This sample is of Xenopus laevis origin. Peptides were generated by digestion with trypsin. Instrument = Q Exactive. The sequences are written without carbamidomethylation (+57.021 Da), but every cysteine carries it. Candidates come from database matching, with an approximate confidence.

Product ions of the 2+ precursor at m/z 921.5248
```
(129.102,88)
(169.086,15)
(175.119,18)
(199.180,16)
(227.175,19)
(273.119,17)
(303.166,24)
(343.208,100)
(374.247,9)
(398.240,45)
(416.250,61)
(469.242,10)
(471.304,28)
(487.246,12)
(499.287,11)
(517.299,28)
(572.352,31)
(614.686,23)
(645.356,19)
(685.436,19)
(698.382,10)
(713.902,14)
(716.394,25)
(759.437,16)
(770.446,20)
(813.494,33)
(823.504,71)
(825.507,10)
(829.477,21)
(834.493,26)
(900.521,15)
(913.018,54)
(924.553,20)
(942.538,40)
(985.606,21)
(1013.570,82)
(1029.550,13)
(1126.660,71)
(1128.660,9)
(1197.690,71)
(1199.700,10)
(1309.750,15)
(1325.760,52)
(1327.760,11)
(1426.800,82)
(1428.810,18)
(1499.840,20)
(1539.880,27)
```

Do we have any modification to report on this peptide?
No reportable modification.

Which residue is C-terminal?
That is arginine (R).

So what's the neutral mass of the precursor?
From (m/z − 1.00728) × 2 we get 1841.035 Da.

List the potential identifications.
SSKLTQALAEQLTKPAR - confident

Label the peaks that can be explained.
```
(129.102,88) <?>
(169.086,15) <?>
(175.119,18) <y1+>
(199.180,16) <?>
(227.175,19) <?>
(273.119,17) <?>
(303.166,24) <b3+>
(343.208,100) <y3+>
(374.247,9) <?>
(398.240,45) <b4-H2O+>
(416.250,61) <b4+>
(469.242,10) <?>
(471.304,28) <y4+>
(487.246,12) <?>
(499.287,11) <b5-H2O+>
(517.299,28) <b5+>
(572.352,31) <y5+>
(614.686,23) <?>
(645.356,19) <b6+>
(685.436,19) <y6+>
(698.382,10) <b7-H2O+>
(713.902,14) <y13++>
(716.394,25) <b7+>
(759.437,16) <?>
(770.446,20) <y14++>
(813.494,33) <y7+>
(823.504,71) <?>
(825.507,10) <?>
(829.477,21) <b8+>
(834.493,26) <y15++>
(900.521,15) <b9+>
(913.018,54) <prec-NH3++>
(924.553,20) <?>
(942.538,40) <y8+>
(985.606,21) <?>
(1013.570,82) <y9+>
(1029.550,13) <b10+>
(1126.660,71) <y10+>
(1128.660,9) <?>
(1197.690,71) <y11+>
(1199.700,10) <?>
(1309.750,15) <?>
(1325.760,52) <y12+>
(1327.760,11) <?>
(1426.800,82) <y13+>
(1428.810,18) <?>
(1499.840,20) <b14+>
(1539.880,27) <y14+>
```

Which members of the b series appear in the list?
b3, b4, b5, b6, b7, b8, b9, b10 and b14.

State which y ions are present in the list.
y1, y3, y4, y5, y6, y7, y8, y9, y10, y11, y12, y13, y14 and y15.

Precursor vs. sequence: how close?
theoretical_mz=921.5258; error=-1.1 ppm.